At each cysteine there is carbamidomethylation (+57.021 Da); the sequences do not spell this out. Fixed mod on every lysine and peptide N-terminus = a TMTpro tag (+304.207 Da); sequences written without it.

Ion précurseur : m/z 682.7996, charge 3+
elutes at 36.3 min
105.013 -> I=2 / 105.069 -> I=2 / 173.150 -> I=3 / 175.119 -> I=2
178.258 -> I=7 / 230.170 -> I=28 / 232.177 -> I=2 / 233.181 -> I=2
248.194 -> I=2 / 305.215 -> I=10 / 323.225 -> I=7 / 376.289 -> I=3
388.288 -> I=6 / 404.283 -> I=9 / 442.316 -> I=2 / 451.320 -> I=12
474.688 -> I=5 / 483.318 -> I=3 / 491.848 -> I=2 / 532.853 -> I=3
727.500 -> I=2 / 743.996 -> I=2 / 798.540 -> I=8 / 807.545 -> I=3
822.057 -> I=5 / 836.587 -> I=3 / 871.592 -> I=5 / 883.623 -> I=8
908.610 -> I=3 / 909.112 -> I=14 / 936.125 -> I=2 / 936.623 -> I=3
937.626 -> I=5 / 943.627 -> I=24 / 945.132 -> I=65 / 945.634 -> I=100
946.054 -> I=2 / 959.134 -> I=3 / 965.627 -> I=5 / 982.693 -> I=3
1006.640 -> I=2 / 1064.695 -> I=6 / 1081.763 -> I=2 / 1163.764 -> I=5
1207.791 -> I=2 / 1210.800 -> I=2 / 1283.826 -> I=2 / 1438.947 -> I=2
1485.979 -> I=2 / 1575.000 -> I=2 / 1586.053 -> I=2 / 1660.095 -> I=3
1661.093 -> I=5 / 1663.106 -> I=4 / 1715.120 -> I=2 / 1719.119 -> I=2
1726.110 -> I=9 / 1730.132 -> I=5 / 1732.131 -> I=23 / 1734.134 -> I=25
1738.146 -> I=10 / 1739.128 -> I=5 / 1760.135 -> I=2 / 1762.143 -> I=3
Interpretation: VKEVVKK, 99%
Modified residues: only the fixed ones; Chemical formula: C70[13C]28H172N14[15N]8O22; Precursor mass error: +2.5 ppm; Intensity explained: 19%; Backbone bonds with an ion: 6 of 6; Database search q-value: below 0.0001; From protein: Heat shock protein HSP 90-beta (Hsp90ab1, P11499); Taxon: Mus musculus
Peak annotations: 451.320 y(1) | 305.215 whole tag | 404.283 b(1) | 798.540 b(6)²⁺ | 883.623 y(2) | 1064.695 b(4) | 1163.764 b(5) | 937.626 a(3) | 822.057 y(6)²⁺ | 965.627 b(3) | 836.587 b(2) | 532.853 b(4)²⁺ | 982.693 y(3) | 376.289 a(1) | 483.318 b(3)²⁺ | 1081.763 y(4) | 491.848 y(3)²⁺ | 442.316 y(2)²⁺ | 1210.800 y(5)

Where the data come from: Taxon: Mus musculus. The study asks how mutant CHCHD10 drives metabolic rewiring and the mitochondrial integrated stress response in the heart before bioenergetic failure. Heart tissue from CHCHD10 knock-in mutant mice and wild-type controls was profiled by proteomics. The sample: material: heart. Proteins were subjected to digestion with trypsin. How were the spectra acquired? On Orbitrap Fusion Lumos, using HCD.